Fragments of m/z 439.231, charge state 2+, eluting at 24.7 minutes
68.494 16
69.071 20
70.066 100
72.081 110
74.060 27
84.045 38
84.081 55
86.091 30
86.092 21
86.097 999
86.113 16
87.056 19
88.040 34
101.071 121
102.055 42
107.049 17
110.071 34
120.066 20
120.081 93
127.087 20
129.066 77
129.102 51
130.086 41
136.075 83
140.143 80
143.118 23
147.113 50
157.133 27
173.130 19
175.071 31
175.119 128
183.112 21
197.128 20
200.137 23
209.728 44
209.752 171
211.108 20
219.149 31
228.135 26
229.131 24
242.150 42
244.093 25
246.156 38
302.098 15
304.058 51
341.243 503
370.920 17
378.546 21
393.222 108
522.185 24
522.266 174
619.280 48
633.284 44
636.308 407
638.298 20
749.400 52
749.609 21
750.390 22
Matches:
1. GAINEFAR: high, 99%
Mods: none | Elemental formula: C38H60N12O12 | Monoisotopic mass: 876.4454 Da | Share of listed intensity explained: 56% | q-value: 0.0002 | Protein: Eukaryotic translation initiation factor 3 subunit E (TGME49_273520, A0A125YQR2) | Location: 424-431
Peaks accounted for: [(84.045, "imm E-H2O"), (86.097, "imm L/I"), (87.056, "imm N"), (101.071, "a2"), (102.055, "imm E"), (120.081, "imm F"), (129.066, "b2"), (175.119, "y1"), (200.137, "internal IN-CO"), (228.135, "internal IN"), (229.131, "y2-NH3"), (242.150, "b3"), (244.093, "internal NE"), (246.156, "y2"), (393.222, "y3"), (522.266, "y4"), (619.280, "y5-NH3"), (636.308, "y5"), (749.400, "y6")]

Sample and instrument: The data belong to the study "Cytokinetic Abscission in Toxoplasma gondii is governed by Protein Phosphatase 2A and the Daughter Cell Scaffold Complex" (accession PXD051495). Sample: Toxoplasma gondii. The study characterizes a predicted protein phosphatase 2A complex (PP2A-2) and Daughter Cell Scaffold proteins needed for cytokinetic abscission in Toxoplasma gondii tachyzoites. Co-immunoprecipitation of epitope-tagged PP2A-A2 (myc) and PP2A-C2 (Ty) from conditional knockdown strains, with the parental DiCre strain as control, was analysed by mass spectrometry to find interacting partners, in one biological replicate; the soluble input fraction was also analysed. The protease here was trypsin. Recorded on Q Exactive HF.